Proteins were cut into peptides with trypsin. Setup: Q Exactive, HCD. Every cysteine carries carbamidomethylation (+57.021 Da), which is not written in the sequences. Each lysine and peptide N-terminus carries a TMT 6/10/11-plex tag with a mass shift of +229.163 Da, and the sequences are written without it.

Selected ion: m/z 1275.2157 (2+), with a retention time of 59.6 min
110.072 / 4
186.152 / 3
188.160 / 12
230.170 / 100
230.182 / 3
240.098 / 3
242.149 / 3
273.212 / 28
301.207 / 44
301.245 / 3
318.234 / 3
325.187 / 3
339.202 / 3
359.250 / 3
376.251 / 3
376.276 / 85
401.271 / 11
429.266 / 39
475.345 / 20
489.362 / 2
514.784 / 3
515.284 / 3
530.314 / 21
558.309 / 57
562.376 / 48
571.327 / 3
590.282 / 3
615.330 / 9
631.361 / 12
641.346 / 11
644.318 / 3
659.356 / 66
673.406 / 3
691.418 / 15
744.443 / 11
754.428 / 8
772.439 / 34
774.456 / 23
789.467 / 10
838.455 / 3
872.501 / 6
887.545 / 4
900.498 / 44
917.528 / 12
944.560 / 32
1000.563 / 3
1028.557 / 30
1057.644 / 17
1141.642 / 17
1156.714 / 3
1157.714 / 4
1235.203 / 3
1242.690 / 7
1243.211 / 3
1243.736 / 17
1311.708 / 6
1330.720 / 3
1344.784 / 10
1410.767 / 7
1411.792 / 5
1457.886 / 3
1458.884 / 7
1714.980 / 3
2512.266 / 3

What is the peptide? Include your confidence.
AQETLQQLTSVLGLM(ox)ESVK
Conf.: high, 99%

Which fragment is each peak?
- 376.276: y1
- 475.345: y2
- 562.376: y3
- 691.418: y4
- 838.455: y5
- 301.207: b1
- 429.266: b2
- 558.309: b3
- 659.356: b4
- 772.439: b5
- 900.498: b6
- 1028.557: b7
- 1141.642: b8
- 1242.690: b9
- 359.250: y1-NH3
- 673.406: y4-H2O
- 774.456: y5-CH4SO
- 887.545: y6-CH4SO
- 944.560: y7-CH4SO
- 1057.644: y8-CH4SO
- 1156.714: y9-CH4SO
- 1457.886: y12-CH4SO
- 641.346: b4-H2O
- 754.428: b5-H2O
- 1311.708: b10-H2O
- 1410.767: b11-H2O
- 273.212: a1
- 401.271: a2
- 530.314: a3
- 631.361: a4
- 744.443: a5
- 872.501: a6
- 1000.563: a7
- 1243.211: precursor-CH4SO^2
- 242.149: internal LQ
- 230.170: whole tag
- 1157.714: y9-CH4SO iso1

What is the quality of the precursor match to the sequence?
The m/z calculates to 1275.2167, so the error is -0.8 ppm.